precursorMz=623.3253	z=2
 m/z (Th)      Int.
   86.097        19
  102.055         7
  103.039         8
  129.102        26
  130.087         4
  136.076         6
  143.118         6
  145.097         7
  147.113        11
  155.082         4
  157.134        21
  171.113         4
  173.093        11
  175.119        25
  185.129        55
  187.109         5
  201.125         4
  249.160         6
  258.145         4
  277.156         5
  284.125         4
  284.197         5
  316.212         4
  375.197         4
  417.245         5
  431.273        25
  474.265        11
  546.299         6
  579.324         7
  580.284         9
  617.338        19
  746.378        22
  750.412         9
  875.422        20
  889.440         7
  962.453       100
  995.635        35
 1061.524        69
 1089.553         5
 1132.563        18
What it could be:
#1 LAVSEEADKQR 0.99
Modifications: none
Bonds covered: 9 of 10
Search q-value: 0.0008
Species: Saccharomyces cerevisiae
Termini: one end was not made by the enzyme
Order taken from the database: K9-Q10
Matched peaks: 962.453 -> y8, 1061.524 -> y9, 185.129 -> b2, 175.119 -> y1, 431.273 -> y3, 746.378 -> y6, 157.134 -> a2, 875.422 -> y7, 617.338 -> y5, 86.097 -> L/I immonium, 1132.563 -> y10, 102.055 -> E immonium, 546.299 -> y4, 143.118 -> internal-AV-CO, 187.109 -> internal-VS, 284.197 -> b3, 171.113 -> internal-AV, 258.145 -> internal-AVS

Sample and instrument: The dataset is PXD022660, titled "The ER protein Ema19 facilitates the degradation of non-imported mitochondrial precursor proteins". The study's record names Chlamydomonas reinhardtii and Saccharomyces cerevisiae. Yeast grown in full glucose medium, glass-bead lysis, GFP-Trap pull-down, on-bead trypsin digest, C18 stage tips; 30 cm C18 column, 90 min gradient, Q Exactive HF, data-dependent top15 HCD. The sample was digested using trypsin. Spectra were acquired on Q Exactive HF. Peaks come from MaxQuant's processed lists, in which most multiply charged fragments are given as 1+.